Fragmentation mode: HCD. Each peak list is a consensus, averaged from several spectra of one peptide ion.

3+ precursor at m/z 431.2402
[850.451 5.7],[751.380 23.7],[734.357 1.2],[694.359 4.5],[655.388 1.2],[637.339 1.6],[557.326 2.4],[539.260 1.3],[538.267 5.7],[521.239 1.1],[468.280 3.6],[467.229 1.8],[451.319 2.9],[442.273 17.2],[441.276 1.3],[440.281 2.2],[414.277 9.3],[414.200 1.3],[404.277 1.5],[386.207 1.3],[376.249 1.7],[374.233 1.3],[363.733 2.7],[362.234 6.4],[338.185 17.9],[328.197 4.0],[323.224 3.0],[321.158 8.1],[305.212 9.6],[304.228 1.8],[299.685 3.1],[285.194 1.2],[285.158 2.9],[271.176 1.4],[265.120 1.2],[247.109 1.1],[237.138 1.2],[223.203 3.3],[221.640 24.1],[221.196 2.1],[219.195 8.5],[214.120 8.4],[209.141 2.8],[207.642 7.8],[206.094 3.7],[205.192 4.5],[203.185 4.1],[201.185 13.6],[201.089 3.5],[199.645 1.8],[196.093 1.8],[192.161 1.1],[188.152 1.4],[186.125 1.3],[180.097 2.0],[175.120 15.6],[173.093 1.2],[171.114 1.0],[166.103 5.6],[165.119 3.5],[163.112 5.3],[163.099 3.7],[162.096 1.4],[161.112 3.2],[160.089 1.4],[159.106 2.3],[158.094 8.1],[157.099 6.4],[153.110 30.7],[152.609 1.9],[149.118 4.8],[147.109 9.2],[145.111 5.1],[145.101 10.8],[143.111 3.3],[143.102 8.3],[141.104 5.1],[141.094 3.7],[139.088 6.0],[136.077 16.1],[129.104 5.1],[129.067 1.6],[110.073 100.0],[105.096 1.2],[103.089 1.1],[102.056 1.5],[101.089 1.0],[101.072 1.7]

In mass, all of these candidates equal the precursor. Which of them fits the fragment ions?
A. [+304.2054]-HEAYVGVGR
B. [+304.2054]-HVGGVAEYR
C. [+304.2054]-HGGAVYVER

B. Matched ions (b and y): 5 for A, 14 for B and 4 for C.

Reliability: almost certain, 99%
What each peak is:
- 102.06: imm E
- 110.07: imm H
- 129.10: int. VG-28
- 136.08: imm Y
- 157.10: int. VG
- 158.09: y1-17
- 171.11: int. VA
- 173.09: int. AE-28
- 175.12: y1
- 201.09: int. AE
- 214.12: int. VGG
- 221.64: b1^2
- 271.18: b2^2
- 285.16: int. GGVA
- 299.69: b3^2
- 305.21: whole tag
- 321.16: y2-17
- 328.20: b4^2
- 338.19: y2
- 414.28: a1
- 442.27: b1
- 467.23: y3
- 521.24: y4-17
- 538.27: y4
- 637.34: y5
- 655.39: b4
- 694.36: y6
- 734.36: y7-17
- 751.38: y7
- 850.45: y8